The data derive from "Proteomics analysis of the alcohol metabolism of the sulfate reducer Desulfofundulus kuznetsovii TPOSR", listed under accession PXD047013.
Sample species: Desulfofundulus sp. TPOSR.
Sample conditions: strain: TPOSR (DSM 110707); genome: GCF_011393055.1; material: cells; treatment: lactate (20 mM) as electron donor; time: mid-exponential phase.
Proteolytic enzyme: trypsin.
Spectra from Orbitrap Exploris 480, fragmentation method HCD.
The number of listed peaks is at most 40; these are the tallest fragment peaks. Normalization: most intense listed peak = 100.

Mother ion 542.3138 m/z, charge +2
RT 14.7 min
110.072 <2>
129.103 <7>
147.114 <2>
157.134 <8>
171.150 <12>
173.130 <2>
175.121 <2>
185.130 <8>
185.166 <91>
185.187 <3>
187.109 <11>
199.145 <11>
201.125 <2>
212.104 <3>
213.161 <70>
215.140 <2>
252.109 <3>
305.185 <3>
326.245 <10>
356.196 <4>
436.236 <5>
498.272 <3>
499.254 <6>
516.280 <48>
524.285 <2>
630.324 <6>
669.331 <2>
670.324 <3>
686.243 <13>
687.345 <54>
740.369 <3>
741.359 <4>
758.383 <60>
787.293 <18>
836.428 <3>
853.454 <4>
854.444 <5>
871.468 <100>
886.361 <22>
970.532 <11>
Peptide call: IVLAGNPNTGK
Match probability: 99%
Alternatives: none found
Monoisotopic mass: 1082.6084 Da; Explained intensity: 85%; Bond coverage: 8 of 10; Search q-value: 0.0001; Observed mass: 1082.613 Da
Annotation:
* 147.114 = y1
* 305.185 = y3
* 516.280 = y5
* 630.324 = y6
* 687.345 = y7
* 758.383 = y8
* 871.468 = y9
* 436.236 = y9^2
* 970.532 = y10
* 213.161 = b2
* 326.245 = b3
* 129.103 = y1-18
* 187.109 = y2-17
* 498.272 = y5-18
* 499.254 = y5-17
* 669.331 = y7-18
* 670.324 = y7-17
* 740.369 = y8-18
* 741.359 = y8-17
* 853.454 = y9-18
* 854.444 = y9-17
* 185.166 = a2
* 157.134 = internal LA-28
* 185.130 = internal LA
* 212.104 = internal NP
* 356.196 = internal LAGN